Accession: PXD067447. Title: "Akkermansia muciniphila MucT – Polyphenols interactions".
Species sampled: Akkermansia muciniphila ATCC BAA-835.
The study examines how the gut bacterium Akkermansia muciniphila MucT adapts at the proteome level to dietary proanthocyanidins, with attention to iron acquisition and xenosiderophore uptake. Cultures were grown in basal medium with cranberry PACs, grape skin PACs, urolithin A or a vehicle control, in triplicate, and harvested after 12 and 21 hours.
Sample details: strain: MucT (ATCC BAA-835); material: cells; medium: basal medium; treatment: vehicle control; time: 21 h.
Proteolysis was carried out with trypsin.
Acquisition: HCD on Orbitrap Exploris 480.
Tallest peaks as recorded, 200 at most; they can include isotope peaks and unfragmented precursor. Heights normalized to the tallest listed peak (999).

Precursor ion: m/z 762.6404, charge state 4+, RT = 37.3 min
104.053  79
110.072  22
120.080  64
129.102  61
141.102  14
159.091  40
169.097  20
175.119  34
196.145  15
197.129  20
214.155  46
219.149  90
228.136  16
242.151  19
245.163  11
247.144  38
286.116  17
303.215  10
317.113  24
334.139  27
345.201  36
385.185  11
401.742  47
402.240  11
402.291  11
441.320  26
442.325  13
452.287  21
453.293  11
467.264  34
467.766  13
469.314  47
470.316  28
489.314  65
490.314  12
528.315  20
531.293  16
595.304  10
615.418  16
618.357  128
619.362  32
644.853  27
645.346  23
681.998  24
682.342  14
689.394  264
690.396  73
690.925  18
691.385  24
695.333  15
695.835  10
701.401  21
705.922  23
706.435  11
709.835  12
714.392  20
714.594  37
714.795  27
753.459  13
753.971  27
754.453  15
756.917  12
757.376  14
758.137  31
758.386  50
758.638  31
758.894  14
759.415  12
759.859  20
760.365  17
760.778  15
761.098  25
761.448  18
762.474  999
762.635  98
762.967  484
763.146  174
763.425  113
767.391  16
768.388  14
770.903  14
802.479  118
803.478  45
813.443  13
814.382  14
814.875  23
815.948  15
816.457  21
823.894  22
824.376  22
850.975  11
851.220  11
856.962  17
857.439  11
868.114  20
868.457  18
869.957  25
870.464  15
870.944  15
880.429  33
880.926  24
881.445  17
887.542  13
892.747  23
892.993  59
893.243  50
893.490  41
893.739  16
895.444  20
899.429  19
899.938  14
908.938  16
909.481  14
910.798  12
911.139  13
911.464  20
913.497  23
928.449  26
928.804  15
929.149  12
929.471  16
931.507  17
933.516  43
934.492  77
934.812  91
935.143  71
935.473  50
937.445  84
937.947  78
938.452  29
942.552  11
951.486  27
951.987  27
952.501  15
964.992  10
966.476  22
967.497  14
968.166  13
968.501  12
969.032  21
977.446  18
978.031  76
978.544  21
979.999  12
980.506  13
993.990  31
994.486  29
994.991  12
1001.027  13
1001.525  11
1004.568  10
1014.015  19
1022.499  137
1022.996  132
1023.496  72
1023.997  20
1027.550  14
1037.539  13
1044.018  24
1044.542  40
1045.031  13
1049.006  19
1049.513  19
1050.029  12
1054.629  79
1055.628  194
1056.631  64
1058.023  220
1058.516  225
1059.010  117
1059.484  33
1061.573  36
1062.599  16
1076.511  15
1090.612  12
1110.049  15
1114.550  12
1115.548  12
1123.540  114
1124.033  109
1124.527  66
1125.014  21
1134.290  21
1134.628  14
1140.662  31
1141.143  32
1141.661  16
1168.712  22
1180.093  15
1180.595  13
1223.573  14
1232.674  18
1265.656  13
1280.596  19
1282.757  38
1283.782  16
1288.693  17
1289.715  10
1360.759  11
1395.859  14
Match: FVAESGDRDVFGHTQLGGLGAMLAESVKR (prob. 99%)
Modified residues: none
Formula: C132H211N39O42S
Calculated mass: 3046.5295 Da
Matched intensity: 46%
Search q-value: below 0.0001
Source protein: Pyrophosphate--fructose 6-phosphate 1-phosphotransferase (pfp, B2UM45)
Species: Akkermansia muciniphila
Neutral mass: 3046.532 Da
Order not shown by the fragments: E4-D9
Peak labels:
| m/z | ion |
|---|---|
| 104.053 | imm. M |
| 110.072 | imm. H |
| 120.080 | imm. F |
| 175.119 | y1 |
| 214.155 | int. QL-CO |
| 219.149 | a2 |
| 228.136 | int. LGG |
| 242.151 | int. QL |
| 245.163 | y4++ |
| 247.144 | b2 |
| 303.215 | y2 |
| 345.201 | y6++ |
| 401.742 | y7++ |
| 402.240 | y7++ isotope |
| 402.291 | y3 |
| 467.264 | y8++ |
| 467.766 | y8++ isotope |
| 489.314 | y4 |
| 490.314 | y4 isotope |
| 531.293 | y10++ |
| 618.357 | y5 |
| 619.362 | y5 isotope |
| 644.853 | y13++ |
| 681.998 | b20+++ |
| 689.394 | y6 |
| 690.396 | y6 isotope |
| 701.401 | y14++ |
| 756.917 | y15-NH3++ |
| 758.137 | prec-H2O++++ |
| 758.386 | prec-NH3++++ |
| 758.638 | prec-NH3++++ isotope |
| 758.894 | prec-NH3++++ 2nd isotope |
| 759.859 | b14++ |
| 760.365 | b14++ isotope |
| 762.635 | prec++++ |
| 802.479 | y7 |
| 803.478 | y7 isotope |
| 814.875 | b15-H2O++ |
| 815.948 | y16++ |
| 823.894 | b15++ |
| 880.429 | b16++ |
| 880.926 | b16++ isotope |
| 908.938 | b17++ |
| 910.798 | y26+++ |
| 911.139 | y26+++ isotope |
| 928.449 | b18-H2O++ |
| 933.516 | y8 |
| 937.445 | b18++ |
| 937.947 | b18++ isotope |
| 938.452 | b18++ 2nd isotope |
| 967.497 | y28+++ |
| 977.446 | b9 |
| 978.031 | y19-NH3++ |
| 993.990 | b19++ |
| 994.486 | b19++ isotope |
| 994.991 | b19++ 2nd isotope |
| 1004.568 | y9 |
| 1022.499 | b20++ |
| 1022.996 | b20++ isotope |
| 1023.496 | b20++ 2nd isotope |
| 1023.997 | b20++ 3rd isotope |
| 1027.550 | y20-NH3++ |
| 1044.542 | y10-NH3 |
| 1049.006 | b21-H2O++ |
| 1049.513 | b21-H2O++ isotope |
| 1058.023 | b21++ |
| 1058.516 | b21++ isotope |
| 1059.010 | b21++ 2nd isotope |
| 1059.484 | b10-NH3 |
| 1061.573 | y10 |
| 1076.511 | b10 |
| 1114.550 | b22-H2O++ |
| 1123.540 | b22++ |
| 1124.033 | b22++ isotope |
| 1124.527 | b22++ 2nd isotope |
| 1180.093 | b23++ |
| 1180.595 | b23++ isotope |
| 1223.573 | b11 |
| 1280.596 | b12 |
| 1288.693 | y13 |
Probable second peptide in the scan: NGNVYPTHGLGPIAQYMNLAR, 3+, precursor 762.72. Ions: b3 286.116, b4 385.185, y6 767.391, y7 895.444